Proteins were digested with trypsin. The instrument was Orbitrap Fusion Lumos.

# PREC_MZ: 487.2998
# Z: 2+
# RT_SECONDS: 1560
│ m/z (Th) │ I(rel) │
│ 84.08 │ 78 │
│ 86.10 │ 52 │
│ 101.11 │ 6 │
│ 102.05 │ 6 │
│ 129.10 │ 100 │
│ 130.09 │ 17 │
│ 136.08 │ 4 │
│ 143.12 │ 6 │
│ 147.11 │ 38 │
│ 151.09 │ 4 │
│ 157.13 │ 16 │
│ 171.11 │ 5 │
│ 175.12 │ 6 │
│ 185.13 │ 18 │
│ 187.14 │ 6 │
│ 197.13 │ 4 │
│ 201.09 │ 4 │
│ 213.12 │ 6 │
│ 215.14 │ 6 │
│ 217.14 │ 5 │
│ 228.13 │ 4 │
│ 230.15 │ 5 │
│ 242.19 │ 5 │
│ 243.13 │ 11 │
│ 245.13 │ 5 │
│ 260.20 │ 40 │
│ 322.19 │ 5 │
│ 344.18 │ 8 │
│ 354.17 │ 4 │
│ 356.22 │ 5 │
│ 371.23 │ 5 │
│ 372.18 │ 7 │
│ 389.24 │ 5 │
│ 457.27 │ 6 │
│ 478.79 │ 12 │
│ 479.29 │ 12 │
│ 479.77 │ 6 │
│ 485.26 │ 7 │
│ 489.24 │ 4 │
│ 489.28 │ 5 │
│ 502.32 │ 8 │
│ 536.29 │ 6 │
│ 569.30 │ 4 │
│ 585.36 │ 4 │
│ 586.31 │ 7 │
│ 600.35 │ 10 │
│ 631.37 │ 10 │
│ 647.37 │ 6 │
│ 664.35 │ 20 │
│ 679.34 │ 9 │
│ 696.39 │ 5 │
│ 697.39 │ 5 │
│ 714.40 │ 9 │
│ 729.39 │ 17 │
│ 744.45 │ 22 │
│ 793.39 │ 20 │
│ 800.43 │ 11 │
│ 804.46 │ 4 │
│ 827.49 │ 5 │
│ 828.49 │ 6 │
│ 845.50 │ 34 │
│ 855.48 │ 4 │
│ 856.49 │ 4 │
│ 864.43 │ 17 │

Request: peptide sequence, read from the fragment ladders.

The neutral mass is 972.585 Da for the 2+ precursor at m/z 487.2998.

Reading from the C-terminal end, the y series starts at water plus a proton (19.018):
y1 147.11: +128.09 = K
y2 260.20: +113.09 = L/I
y3 389.24: +129.04 = E
y4 502.32: +113.08 = L/I
y5 631.37: +129.05 = E
y6 744.45: +113.08 = L/I
y7 845.50: +101.05 = T
Delta mass, final y ion to intact peptide (MH+): 128.09 = K

The b series goes from the N-terminus, and its starting value is a proton (1.007):
b2 230.15: +229.14 = maybe K + T; order not shown
b? 585.36: +355.21 = a gap, left open
b? 714.40: +129.04 = E
b? 827.49: +113.09 = L/I
Gap from the last b ion to MH+ - H2O: 128.09 = K

Matched peptide: KTIELEIK. Calculated mass: 972.586 Da. The mass differences alone cannot distinguish L from I.

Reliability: almost certain, 99%
Fragment ions: 129.10 y1-H2O, 84.08 imm K-NH3, 86.10 imm L/I, 260.20 y2, 147.11 y1, 845.50 y7, 744.45 y6, 130.09 y1-NH3, 479.29 prec-NH3^2 isotope, 478.79 prec-NH3^2, 631.37 y5, 714.40 b6, 502.32 y4, 344.18 TIE internal, 372.18 ELE internal, 485.26 IELE internal, 457.27 TIEL internal, 101.11 a1, 102.05 imm E, 213.12 b2-NH3, 356.22 IEL internal, 371.23 y3-H2O, 389.24 y3, 827.49 b7, 242.19 y2-H2O, 230.15 b2, 696.39 b6-H2O, 354.17 ELE-H2O internal, 585.36 b5